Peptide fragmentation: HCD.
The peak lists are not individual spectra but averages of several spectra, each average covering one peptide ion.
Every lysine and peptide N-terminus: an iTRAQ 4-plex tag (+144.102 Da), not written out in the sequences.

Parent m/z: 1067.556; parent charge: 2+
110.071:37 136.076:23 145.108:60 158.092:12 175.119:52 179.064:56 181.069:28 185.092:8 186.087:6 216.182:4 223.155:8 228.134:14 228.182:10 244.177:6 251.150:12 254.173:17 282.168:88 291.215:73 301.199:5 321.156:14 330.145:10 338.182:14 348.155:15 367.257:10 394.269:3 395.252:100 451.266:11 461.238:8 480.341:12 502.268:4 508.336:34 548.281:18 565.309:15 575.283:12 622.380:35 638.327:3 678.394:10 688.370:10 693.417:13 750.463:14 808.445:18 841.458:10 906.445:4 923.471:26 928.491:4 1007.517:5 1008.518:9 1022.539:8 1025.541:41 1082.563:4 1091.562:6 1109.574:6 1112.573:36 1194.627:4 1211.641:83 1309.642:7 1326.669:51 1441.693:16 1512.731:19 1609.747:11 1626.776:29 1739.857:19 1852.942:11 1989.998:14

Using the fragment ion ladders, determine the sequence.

Precursor m/z 1067.556 at 2+ works out to 2133.097 Da neutral mass.

y series, C-terminal residue first, counted from water plus a proton (19.018):
y1 175.119: +156.101 = R
y2 338.182: +163.063 = Y
y3 451.266: +113.084 = L/I
y4 565.309: +114.043 = N
y5 678.394: +113.085 = L/I
y6 841.458: +163.064 = Y
y7 928.491: +87.033 = S
y8 1025.541: +97.050 = P
y9 1112.573: +87.032 = S
y10 1211.641: +99.068 = V
y11 1326.669: +115.028 = D
y12 1441.693: +115.024 = D
y13 1512.731: +71.038 = A
y14 1626.776: +114.045 = N
y15 1739.857: +113.081 = L/I
y16 1852.942: +113.085 = L/I
Interval from the last y ion to the full peptide (MH+): 281.16 = H with the terminal +144.10

Start at 1.007 (a proton) and follow the b series from the N-terminus:
b1 282.168: +281.161 = H with the terminal +144.10
b2 395.252: +113.084 = L/I
b3 508.336: +113.084 = L/I
b4 622.380: +114.044 = N
b5 693.417: +71.037 = A
b6 808.445: +115.028 = D
b7 923.471: +115.026 = D
b8 1022.539: +99.068 = V
b9 1109.574: +87.035 = S

Peptide: HLINADDVSPSYINLYR | calculated mass: 2133.098 Da. Telling L from I takes more than these masses.

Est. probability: 99%
Fragment ions: 175.12 y1+ +R | 338.18 y2+ +Y | 451.27 y3+ +L | 565.31 y4+ +N | 678.39 y5+ +I | 841.46 y6+ +Y | 928.49 y7+ +S | 1025.54 y8+ +P | 1112.57 y9+ +S | 1211.64 y10+ +V | 1326.67 y11+ +D | 1441.69 y12+ +D | 1512.73 y13+ +A | 1626.78 y14+ +N | 1739.86 y15+ +I | 1852.94 y16+ +L | 282.17 b1+ +H | 395.25 b2+ +L | 508.34 b3+ +I | 622.38 b4+ +N | 693.42 b5+ +A | 808.45 b6+ +D | 923.47 b7+ +D | 1022.54 b8+ +V | 1109.57 b9+ +S | 158.09 y1-NH3+ | 321.16 y2-NH3+ | 548.28 y4-NH3+ | 1008.52 y8-NH3+ | 1309.64 y11-NH3+ | 1609.75 y14-NH3+ | 906.45 b7-NH3+ | 1091.56 b9-H2O+ | 638.33 b11-H2O++ | 254.17 a1+ | 367.26 a2+ | 480.34 a3+ | 185.09 internal SP | 186.09 internal NA | 228.13 internal IN | 330.15 internal PSY-H2O | 348.16 internal PSY | 461.24 internal PSYI | 575.28 internal PSYIN | 688.37 internal PSYINL | 110.07 Imm-H | 136.08 Imm-Y | 145.11 whole tag